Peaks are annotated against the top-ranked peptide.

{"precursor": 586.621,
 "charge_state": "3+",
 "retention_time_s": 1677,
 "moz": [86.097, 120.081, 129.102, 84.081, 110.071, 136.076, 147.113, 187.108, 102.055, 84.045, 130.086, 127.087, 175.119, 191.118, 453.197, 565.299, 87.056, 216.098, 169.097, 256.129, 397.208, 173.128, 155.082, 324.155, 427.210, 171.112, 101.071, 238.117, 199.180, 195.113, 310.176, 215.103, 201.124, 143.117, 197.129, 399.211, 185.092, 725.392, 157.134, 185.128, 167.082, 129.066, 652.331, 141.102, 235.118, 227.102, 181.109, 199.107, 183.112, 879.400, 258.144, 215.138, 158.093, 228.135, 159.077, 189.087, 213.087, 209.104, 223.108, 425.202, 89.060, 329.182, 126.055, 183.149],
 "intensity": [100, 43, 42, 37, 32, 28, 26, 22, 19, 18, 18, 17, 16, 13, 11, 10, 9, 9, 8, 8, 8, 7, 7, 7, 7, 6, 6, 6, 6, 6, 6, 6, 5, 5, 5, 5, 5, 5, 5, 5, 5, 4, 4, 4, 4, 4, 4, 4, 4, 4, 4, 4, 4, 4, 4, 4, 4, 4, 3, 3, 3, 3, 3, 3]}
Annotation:
ion	m/z
y1	147.113
y2	310.176
y3	397.208
y3²⁺	199.107
y5	565.299
y6	652.331
b4	427.210
b8	879.400
y1-H2O	129.102
y1-NH3	130.086
a2	191.118
a4	399.211
internal PA-CO	141.102
internal AS	159.077
internal SP-H2O	167.082
internal PA	169.097
internal AH-CO	181.109
internal SP	185.092
internal PP	195.113
internal AH	209.104
internal PE	227.102
internal LN	228.135
internal HP	235.118
internal SPA-H2O	238.117
internal SPA	256.129
internal PPE	324.155
internal PPEE	453.197
E-H2O immonium	84.045
K-NH3 immonium	84.081
L/I immonium	86.097
N immonium	87.056
E immonium	102.055
H immonium	110.071
F immonium	120.081
Y immonium	136.076
First choice: AFAHPPEELNSPASYK
Est. probability: 0.90
Runners-up: none
PTMs: none | Formula: C80H116N20O25 | Intensity explained: 74% | Bond coverage: 7 of 15 | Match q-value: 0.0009 | Measured neutral mass: 1756.841 Da | Residues the ladder does not order: A1-H4, P5-E8, L9-N10, P12-A13

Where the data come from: Proteolysis: trypsin. How were the ions fragmented? By HCD.